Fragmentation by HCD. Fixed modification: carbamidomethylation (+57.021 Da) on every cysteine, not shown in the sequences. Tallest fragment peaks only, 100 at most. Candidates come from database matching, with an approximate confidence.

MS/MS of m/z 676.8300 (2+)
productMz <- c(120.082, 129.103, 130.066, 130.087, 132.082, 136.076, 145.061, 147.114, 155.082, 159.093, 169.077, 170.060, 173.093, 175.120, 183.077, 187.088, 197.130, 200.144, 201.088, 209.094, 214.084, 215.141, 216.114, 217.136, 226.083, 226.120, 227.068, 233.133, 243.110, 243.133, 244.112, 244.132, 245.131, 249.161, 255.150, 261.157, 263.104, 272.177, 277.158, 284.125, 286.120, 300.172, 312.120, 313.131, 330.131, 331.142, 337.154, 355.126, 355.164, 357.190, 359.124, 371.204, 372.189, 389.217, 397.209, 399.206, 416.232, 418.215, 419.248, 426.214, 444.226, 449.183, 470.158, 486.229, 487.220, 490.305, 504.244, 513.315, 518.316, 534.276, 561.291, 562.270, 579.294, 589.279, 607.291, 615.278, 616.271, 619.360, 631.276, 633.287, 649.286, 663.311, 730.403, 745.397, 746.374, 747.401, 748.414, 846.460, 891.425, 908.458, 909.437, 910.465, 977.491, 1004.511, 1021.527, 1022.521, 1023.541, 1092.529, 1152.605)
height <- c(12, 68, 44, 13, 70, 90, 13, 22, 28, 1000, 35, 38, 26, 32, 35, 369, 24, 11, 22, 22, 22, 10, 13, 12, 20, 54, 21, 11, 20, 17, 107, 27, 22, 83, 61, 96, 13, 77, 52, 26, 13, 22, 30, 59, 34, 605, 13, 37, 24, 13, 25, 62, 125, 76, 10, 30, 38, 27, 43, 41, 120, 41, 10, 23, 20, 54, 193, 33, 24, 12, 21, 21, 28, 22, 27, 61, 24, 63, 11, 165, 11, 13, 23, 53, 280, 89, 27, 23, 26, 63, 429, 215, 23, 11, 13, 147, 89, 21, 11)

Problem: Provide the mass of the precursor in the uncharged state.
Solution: 1351.645 Da, i.e. (m/z − 1.00728) × 2.

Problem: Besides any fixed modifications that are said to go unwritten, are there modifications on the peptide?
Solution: Yes, list deamidation on Q7.

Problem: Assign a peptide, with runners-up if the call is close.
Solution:
1) SGWLYLQ(deam)DQNK | almost certain

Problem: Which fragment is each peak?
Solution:
- immonium W, 159.093
- b3+, 331.142
- y7+, 909.437
- y6+, 746.374
- y4+, 504.244
- y5+, 633.287
- y8+, 1022.521
- y3-NH3+, 372.189
- b4+, 444.226
- internal-GW, 244.112
- y2+, 261.157
- immonium Y, 136.076
- internal-LY-CO, 249.161
- internal-WL-CO, 272.177
- y3+, 389.217
- y1-H2O+, 129.103
- y3-H2O+, 371.204
- y5-H2O+, 615.278
- b3-H2O+, 313.131
- internal-LY, 277.158
- b4-H2O+, 426.214
- a4+, 416.232
- a5+, 579.294
- y2-NH3+, 244.132
- b5+, 607.291
- y7-H2O+, 891.425
- y4-H2O+, 486.229
- internal-WL, 300.172
- b5-H2O+, 589.279
- y1+, 147.114
- y4-NH3+, 487.220
- internal-QN, 243.110
- internal-LQ(deam), 243.133
- b2+, 145.061
- internal-GW-CO, 216.114
- y1-NH3+, 130.087
- y8-H2O+, 1004.511
- internal-LQ(deam)-CO, 215.141

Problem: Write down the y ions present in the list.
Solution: y1, y2, y3, y4, y5, y6, y7 and y8.